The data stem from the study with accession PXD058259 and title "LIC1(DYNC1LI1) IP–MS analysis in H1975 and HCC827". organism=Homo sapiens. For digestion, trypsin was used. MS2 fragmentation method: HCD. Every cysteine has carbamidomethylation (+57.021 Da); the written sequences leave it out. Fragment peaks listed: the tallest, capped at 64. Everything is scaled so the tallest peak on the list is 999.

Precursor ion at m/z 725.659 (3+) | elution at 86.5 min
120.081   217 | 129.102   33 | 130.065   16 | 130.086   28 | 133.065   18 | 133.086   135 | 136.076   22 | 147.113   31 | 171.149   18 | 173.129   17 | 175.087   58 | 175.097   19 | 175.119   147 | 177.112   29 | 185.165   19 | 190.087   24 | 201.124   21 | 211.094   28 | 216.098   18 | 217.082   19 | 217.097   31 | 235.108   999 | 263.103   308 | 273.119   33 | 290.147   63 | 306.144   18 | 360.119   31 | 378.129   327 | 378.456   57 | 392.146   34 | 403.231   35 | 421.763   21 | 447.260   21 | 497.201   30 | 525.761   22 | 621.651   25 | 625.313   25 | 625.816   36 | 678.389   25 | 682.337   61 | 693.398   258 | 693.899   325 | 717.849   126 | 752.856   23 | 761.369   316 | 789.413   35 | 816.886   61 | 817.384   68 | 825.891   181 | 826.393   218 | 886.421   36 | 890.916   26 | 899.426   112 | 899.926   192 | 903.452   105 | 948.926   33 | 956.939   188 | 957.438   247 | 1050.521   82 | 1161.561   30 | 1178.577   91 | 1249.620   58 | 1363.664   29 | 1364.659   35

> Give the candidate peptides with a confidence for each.
DFDFESANAQFNKEEIDR (prob. 0.99)

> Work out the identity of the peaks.
175.119 -> y1 +R; 290.147 -> y2 +D; 403.231 -> y3 +I; 789.413 -> y6 +KEE; 903.452 -> y7 +N; 1050.521 -> y8 +F; 525.761 -> y8++; 1178.577 -> y9 +Q; 1249.620 -> y10 +A; 625.313 -> y10++; 1363.664 -> y11 +N; 682.337 -> y11++; 717.849 -> y12++ +A; 761.369 -> y13++ +S; 825.891 -> y14++ +E; 899.426 -> y15++ +F; 956.939 -> y16++ +D; 263.103 -> b2 +DF; 378.129 -> b3 +D; 273.119 -> y2-NH3; 886.421 -> y7-NH3; 1161.561 -> y9-NH3; 752.856 -> y13-NH3++; 816.886 -> y14-H2O++; 817.384 -> y14-NH3++; 890.916 -> y15-NH3++; 360.119 -> b3-H2O; 235.108 -> a2; 217.082 -> int. ES; 392.146 -> int. DFE; 120.081 -> imm. F; 625.816 -> y10++ isotope; 826.393 -> y14++ isotope; 899.926 -> y15++ isotope; 957.438 -> y16++ isotope; 1364.659 -> y11 isotope

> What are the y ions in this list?
y1, y2, y3, y6, y7, y8, y9, y10, y11, y12, y13, y14, y15 and y16.

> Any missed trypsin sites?
Count: 1. Location: after K13.

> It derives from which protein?
Protein LSM14 homolog A (LSM14A, Q8ND56), residues 295 to 312.